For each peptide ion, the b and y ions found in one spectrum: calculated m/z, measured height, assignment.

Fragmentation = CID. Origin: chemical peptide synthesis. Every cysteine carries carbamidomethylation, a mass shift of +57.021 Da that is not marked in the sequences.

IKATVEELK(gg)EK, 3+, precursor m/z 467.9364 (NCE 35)
147.113 = 70 "y1",
242.186 = 130 "b2",
257.173 = 30 "b5²⁺",
259.650 = 90 "y3²⁺",
276.155 = 320 "y2",
313.223 = 20 "b3",
316.192 = 230 "y4²⁺",
321.695 = 140 "b6²⁺",
380.714 = 90 "y5²⁺",
386.216 = 170 "b7²⁺",
414.271 = 40 "b4",
442.758 = 360 "b8²⁺",
445.235 = 140 "y6²⁺",
494.769 = 40 "y7²⁺",
513.340 = 190 "b5",
518.293 = 1000 "y3",
545.293 = 80 "y8²⁺",
563.827 = 620 "b9²⁺",
580.812 = 790 "y9²⁺",
628.348 = 370 "b10²⁺",
631.377 = 410 "y4",
642.382 = 180 "b6",
644.859 = 860 "y10²⁺",
760.420 = 230 "y5",
771.425 = 340 "b7",
884.509 = 60 "b8",
889.463 = 70 "y6"

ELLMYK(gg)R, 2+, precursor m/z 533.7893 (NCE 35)
175.119 = 90 "y1",
243.134 = 240 "b2",
356.218 = 260 "b3",
412.726 = 470 "y5²⁺",
417.257 = 390 "y2",
469.268 = 300 "y6²⁺",
487.258 = 100 "b4",
580.320 = 1000 "y3",
650.322 = 80 "b5",
711.361 = 710 "y4",
824.445 = 500 "y5",
892.460 = 70 "b6"

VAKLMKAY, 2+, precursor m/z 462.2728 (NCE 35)
171.113 = 70 "b2",
182.081 = 270 "y1",
206.650 = 20 "b4²⁺",
253.118 = 140 "y2",
299.208 = 70 "b3",
313.173 = 10 "y5²⁺",
336.217 = 20 "b6²⁺",
371.736 = 170 "b7²⁺",
377.220 = 1000 "y6²⁺",
381.213 = 190 "y3",
412.292 = 560 "b4",
512.254 = 310 "y4",
543.332 = 130 "b5",
625.338 = 460 "y5",
671.427 = 160 "b6",
742.464 = 200 "b7",
753.433 = 250 "y6",
824.470 = 70 "y7"